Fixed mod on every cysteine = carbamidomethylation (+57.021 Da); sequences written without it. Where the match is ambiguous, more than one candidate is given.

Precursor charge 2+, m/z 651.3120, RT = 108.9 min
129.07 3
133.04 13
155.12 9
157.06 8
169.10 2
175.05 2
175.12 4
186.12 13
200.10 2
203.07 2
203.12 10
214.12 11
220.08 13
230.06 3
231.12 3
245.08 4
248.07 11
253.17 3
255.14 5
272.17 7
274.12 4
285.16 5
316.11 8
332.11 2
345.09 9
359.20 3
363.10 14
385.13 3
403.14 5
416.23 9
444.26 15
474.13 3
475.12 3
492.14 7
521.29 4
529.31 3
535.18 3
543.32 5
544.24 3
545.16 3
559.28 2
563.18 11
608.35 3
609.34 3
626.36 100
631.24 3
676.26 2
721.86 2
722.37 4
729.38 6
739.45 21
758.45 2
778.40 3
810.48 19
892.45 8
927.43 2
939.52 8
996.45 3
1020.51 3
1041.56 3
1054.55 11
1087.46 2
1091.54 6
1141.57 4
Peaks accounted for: 175.12 y(1), 272.17 y(2), 359.20 y(3), 416.23 y(4), 529.31 y(5), 626.36 y(6), 739.45 y(7), 810.48 y(8), 939.52 y(9), 1054.55 y(10), 248.07 b(2), 363.10 b(3), 492.14 b(4), 563.18 b(5), 676.26 b(6), 255.14 y(2)-NH3, 608.35 y(6)-H2O, 609.34 y(6)-NH3, 230.06 b(2)-H2O, 345.09 b(3)-H2O, 474.13 b(4)-H2O, 545.16 b(5)-H2O, 133.04 a(1), 220.08 a(2), 535.18 a(5), 203.07 internal SD, 245.08 internal DE, 316.11 internal DEA, 332.11 internal SDE, 403.14 internal SDEA
Assignment: CSDEALPLGSPR, very strong
PTMs: only the fixed ones
Molecular formula: C53H88N16O20S
Monoisotopic mass: 1300.6082 Da
Precursor error: +1.0 ppm
Explained intensity: 66%
Cleavages seen: 10 of 11
Protein match: Integrin beta-3 (ITGB3, P05106)
Position in protein: 52-63
Measured neutral mass: 1300.609 Da
Order taken from the database: C1-S2

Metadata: Taxonomy: Homo sapiens. The sample: material: peripheral blood mononuclear cell nuclear extract; treatment: none (nuclear proteome); extract: nuclear extract, FASP digest; method: label-free, SAX fractionation; fraction: SAX pH 11. The peptide ions were fragmented by HCD.